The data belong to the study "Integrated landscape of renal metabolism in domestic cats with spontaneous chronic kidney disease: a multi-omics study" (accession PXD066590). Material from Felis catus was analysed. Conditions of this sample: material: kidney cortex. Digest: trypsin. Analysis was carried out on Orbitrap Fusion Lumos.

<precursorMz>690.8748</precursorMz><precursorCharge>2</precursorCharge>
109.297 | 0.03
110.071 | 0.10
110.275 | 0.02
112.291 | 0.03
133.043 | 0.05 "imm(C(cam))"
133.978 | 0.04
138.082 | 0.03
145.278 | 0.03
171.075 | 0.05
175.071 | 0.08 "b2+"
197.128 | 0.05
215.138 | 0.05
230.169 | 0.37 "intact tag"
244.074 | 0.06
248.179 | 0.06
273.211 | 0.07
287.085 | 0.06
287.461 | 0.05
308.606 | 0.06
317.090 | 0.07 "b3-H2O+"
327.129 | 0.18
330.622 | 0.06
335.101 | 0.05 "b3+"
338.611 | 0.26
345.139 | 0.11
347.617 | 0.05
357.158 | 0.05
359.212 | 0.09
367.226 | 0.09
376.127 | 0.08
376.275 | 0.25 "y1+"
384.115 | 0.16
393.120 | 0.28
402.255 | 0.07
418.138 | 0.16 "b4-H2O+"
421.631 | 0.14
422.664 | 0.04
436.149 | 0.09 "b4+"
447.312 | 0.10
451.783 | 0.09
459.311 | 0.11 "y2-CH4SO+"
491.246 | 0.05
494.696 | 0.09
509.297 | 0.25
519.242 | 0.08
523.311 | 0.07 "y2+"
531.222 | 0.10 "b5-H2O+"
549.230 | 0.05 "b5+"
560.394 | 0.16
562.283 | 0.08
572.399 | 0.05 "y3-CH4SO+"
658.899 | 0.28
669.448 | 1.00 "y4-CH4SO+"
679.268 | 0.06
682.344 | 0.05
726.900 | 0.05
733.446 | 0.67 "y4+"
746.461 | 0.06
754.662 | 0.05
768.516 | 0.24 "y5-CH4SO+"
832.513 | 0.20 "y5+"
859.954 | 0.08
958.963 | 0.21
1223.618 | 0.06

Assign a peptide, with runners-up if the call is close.
1) SSC(cam)TIVPLM(ox)K(tmt) - near certain